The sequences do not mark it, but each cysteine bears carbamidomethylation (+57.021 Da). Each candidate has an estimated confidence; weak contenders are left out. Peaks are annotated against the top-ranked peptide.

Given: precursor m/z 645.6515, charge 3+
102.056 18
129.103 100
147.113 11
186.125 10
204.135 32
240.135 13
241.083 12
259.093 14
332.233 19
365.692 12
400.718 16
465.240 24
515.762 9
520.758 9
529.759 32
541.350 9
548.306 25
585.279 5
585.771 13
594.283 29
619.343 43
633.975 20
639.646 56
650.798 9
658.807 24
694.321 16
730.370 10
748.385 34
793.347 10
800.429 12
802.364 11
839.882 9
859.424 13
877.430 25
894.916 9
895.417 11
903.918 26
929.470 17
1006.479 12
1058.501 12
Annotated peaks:
  147.113 y1
  204.135 y2
  332.233 y3
  548.306 y5
  619.343 y6
  748.385 y7
  877.430 y8
  1006.479 y9
  839.882 y14++
  903.918 y15++
  129.103 b2++
  800.429 b6
  400.718 b6++
  929.470 b7
  465.240 b7++
  1058.501 b8
  529.759 b8++
  594.283 b9++
  658.807 b10++
  694.321 b11++
  802.364 b13++
  894.916 b15++
  186.125 y2-H2O
  730.370 y7-H2O
  365.692 y7-H2O++
  859.424 y8-H2O
  895.417 y15-NH3++
  520.758 b8-H2O++
  585.279 b9-H2O++
  585.771 b9-NH3++
  793.347 b13-H2O++
  639.646 parent-H2O+++
  241.083 int(EE-H2O)
  259.093 int(EE)
  102.056 imm(E)
Leading candidate: KKREEEEEEEASEKGK
Confidence: confident
PTMs: none | Precursor mass error: +5.1 ppm | Share of listed intensity explained: 92% | Protein match: Pre-mRNA-splicing factor ATP-dependent RNA helicase DHX16 (DHX16, O60231) | Residues: 130-145 | Taxon: Homo sapiens

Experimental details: Organism(s): Homo sapiens. Sample details: material: cell line; strain: IOSE397. The protease here was trypsin. Tandem mass spectra were obtained by HCD.